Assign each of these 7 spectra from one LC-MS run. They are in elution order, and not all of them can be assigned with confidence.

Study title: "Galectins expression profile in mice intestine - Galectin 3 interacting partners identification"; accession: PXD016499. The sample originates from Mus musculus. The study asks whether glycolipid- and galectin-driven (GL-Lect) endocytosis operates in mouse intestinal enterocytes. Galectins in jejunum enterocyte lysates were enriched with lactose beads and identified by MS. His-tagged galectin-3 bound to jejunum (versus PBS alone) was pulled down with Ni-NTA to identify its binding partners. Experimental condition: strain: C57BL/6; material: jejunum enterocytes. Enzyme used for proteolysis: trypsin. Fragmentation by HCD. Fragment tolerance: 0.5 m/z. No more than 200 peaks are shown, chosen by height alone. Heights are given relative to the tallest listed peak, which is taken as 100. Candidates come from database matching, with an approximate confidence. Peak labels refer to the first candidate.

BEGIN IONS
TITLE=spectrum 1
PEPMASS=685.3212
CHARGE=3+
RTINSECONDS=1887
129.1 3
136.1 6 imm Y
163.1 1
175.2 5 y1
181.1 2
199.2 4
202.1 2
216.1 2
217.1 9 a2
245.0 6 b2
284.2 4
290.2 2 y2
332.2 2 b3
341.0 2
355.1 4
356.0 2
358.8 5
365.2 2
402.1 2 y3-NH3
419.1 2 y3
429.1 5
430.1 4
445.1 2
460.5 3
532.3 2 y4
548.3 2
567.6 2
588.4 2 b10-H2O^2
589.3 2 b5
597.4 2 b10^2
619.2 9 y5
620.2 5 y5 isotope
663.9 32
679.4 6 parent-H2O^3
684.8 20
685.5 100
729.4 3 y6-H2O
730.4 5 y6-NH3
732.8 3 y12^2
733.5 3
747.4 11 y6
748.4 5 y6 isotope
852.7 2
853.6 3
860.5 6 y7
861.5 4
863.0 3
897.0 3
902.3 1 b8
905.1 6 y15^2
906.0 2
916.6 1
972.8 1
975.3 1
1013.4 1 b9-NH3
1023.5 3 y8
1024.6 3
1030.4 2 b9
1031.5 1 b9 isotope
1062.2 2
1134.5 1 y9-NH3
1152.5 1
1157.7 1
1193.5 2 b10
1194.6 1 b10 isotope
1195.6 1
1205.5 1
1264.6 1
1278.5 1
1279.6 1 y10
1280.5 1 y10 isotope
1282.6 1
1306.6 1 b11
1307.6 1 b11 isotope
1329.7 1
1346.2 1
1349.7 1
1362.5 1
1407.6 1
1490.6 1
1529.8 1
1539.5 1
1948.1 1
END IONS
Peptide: DESQEGKQQYLQSIEDR at M+1
Certainty: confident, 99%
Protein match: Succinate dehydrogenase [ubiquinone] iron-sulfur subunit, mitochondrial (Sdhb, Q9CQA3); Residues the ladder does not order: D1-E2, Q4-E5, G6-K7

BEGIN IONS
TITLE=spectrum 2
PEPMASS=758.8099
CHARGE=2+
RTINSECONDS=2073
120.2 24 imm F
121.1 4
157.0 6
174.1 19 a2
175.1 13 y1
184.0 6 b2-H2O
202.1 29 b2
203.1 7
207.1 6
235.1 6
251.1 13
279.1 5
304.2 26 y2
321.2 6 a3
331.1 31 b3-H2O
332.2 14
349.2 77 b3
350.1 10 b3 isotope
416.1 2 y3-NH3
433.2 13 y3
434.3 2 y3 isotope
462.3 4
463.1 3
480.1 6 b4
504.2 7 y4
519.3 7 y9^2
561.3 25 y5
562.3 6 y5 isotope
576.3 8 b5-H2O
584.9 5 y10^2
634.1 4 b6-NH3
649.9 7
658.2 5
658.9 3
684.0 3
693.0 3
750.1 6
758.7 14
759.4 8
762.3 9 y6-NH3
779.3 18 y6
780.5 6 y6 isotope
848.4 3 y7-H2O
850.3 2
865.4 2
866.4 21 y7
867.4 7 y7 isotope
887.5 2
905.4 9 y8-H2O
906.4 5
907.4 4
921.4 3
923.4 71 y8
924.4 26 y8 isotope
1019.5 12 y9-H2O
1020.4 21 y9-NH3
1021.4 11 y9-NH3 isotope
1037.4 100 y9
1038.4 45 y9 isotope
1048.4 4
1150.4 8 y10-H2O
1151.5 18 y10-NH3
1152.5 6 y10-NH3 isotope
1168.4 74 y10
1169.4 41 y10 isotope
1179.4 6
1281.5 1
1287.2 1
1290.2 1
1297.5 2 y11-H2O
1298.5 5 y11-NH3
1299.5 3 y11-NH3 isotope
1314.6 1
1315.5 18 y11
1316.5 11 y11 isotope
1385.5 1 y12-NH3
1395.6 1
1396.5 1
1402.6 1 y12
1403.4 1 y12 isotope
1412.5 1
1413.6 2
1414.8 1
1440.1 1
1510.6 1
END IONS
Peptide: NSFMNGSW(+31.99)GAEER
Certainty: probable, 90%
Mass error: +0.3 ppm; Protein match: Galectin-4 (Lgals4, Q8K419); Residues the ladder does not order: none

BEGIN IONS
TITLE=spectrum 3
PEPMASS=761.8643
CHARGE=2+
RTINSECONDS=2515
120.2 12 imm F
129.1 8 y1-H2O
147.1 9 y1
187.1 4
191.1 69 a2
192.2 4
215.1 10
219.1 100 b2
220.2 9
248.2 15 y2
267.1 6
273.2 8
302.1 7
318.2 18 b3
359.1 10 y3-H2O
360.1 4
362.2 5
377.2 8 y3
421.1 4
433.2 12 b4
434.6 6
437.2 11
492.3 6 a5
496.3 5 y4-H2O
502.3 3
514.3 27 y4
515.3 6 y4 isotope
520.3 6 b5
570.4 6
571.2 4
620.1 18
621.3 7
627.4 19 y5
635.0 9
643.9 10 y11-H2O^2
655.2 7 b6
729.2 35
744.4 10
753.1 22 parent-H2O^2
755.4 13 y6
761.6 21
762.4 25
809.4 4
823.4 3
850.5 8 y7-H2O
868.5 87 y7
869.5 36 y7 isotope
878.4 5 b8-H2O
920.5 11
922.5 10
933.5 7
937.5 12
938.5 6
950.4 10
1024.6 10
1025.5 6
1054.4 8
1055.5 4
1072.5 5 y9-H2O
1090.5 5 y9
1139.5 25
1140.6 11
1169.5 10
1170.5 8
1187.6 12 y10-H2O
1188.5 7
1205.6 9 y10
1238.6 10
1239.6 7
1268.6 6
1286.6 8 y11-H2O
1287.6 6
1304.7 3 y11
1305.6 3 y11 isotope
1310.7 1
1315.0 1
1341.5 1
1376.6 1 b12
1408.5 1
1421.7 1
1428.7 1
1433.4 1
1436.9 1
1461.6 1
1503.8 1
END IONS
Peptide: AFVDSC[+31.9898]LQLHETK
Certainty: possible, 40%

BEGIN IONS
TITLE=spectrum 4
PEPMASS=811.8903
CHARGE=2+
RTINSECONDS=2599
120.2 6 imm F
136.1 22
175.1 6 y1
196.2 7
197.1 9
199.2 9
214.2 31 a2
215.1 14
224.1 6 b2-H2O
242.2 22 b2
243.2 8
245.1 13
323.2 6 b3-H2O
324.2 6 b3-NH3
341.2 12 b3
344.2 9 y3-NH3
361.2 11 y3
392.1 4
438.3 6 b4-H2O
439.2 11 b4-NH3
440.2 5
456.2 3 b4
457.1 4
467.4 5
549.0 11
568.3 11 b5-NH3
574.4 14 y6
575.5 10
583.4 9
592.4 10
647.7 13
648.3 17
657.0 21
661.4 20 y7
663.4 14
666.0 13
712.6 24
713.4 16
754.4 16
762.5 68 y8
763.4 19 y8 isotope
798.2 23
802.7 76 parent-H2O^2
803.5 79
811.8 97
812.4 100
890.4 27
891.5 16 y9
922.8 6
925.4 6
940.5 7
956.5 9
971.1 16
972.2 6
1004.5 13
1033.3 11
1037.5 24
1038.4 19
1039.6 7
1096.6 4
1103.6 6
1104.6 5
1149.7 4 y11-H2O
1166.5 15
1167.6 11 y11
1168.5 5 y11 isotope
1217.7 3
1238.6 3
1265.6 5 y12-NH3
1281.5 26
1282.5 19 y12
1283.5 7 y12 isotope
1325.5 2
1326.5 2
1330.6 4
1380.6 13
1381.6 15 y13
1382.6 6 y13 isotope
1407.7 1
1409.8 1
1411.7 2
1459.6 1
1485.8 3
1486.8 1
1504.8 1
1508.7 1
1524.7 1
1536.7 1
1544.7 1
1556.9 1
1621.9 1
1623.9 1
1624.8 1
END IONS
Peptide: QLVDEFQ(+0.98)TSGGVGER
Certainty: likely, 70%
Other contenders: QLVDEFQTSGGVGER at M+1 - unlikely, 25%
The extra dalton could be deamidation or an isotope peak.
Protein match: Carnitine O-acetyltransferase (Crat, P47934)

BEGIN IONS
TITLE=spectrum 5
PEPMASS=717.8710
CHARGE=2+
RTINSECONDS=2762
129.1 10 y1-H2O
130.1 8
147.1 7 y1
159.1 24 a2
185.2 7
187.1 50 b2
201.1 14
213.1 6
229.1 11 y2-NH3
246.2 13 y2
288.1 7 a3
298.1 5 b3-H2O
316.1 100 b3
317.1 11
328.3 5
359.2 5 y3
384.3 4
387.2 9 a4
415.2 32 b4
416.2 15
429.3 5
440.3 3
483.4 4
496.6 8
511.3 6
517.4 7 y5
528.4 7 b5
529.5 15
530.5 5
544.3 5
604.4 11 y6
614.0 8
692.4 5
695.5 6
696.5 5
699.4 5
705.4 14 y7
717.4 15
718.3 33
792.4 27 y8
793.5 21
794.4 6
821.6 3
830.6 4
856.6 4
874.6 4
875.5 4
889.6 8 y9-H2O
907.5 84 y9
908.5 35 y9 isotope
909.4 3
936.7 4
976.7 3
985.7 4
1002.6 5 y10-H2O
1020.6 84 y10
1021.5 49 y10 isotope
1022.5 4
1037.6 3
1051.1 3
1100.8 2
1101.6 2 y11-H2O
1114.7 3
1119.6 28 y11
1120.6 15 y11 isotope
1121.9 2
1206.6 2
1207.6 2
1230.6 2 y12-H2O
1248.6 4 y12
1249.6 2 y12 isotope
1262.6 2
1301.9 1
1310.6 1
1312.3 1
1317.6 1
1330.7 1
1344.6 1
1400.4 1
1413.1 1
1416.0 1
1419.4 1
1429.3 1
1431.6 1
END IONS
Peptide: DAEVLDSTSTGIVK
Certainty: confident, 99%
Mass error: +1.7 ppm; Protein match: WD repeat-containing protein 44 (Wdr44, Q6NVE8); Specificity: one end was not made by the enzyme; Residues the ladder does not order: D1-A2, T10-G11

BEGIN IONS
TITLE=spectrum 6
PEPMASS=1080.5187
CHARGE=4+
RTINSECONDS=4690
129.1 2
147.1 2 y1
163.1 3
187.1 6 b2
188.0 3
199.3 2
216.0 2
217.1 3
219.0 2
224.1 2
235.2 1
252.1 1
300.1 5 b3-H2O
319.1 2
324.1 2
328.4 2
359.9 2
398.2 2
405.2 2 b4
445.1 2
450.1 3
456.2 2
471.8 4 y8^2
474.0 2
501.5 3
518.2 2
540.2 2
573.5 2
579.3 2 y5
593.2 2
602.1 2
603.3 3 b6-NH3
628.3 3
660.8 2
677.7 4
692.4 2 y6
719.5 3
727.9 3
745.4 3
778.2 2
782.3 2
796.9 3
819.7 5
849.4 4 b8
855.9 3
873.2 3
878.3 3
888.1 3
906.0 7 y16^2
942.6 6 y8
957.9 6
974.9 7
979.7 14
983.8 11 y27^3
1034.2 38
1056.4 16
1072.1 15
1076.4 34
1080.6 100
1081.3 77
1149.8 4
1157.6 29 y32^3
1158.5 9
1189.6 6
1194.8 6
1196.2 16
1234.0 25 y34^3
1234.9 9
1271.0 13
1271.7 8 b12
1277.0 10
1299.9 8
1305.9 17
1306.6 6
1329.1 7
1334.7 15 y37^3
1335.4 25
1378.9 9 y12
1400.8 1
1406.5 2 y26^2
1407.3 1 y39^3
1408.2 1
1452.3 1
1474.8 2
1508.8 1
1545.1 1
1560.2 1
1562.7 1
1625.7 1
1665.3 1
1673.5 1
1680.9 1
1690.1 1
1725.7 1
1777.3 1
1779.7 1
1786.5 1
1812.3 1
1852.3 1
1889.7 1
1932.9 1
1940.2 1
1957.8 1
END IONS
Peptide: VSMSSQNDGFFAVHLKEGSEAASKGDFLFSSDHLIEMATK at M+1
Certainty: confident, 98%
Protein match: Unconventional myosin-Ib (Myo1b, P46735); Residues the ladder does not order: S5-Q6, N7-D8, G9-A12, L15-K24, G25-L28, F29-D32, H33-L34, E36-T39

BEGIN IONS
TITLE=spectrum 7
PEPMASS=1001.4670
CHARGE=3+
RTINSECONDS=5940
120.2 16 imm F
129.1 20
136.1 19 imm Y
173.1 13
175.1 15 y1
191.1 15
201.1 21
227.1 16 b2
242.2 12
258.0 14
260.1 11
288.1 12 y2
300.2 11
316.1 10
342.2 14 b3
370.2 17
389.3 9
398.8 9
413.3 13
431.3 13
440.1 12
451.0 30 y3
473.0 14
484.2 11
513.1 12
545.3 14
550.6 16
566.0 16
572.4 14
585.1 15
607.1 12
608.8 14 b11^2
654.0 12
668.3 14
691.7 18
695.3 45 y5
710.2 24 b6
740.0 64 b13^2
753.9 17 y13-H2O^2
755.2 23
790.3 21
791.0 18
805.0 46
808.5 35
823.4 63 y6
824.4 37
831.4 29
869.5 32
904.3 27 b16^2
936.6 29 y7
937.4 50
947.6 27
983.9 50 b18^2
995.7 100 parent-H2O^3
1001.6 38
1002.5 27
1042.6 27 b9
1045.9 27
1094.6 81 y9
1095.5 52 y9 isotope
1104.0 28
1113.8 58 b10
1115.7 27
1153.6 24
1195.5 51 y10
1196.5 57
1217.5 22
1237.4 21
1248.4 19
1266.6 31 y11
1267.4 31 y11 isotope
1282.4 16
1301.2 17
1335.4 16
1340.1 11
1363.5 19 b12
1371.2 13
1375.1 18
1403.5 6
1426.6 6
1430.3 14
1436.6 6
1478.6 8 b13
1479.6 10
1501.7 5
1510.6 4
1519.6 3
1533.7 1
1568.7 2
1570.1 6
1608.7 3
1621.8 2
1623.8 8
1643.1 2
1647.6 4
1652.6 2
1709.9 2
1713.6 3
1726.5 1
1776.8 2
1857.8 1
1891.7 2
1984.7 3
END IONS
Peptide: PEDVIRNAFACFDEEATGTIQEDYLR
Certainty: probable, 90%
Protein match: Myosin regulatory light chain 12B (Myl12b, Q3THE2)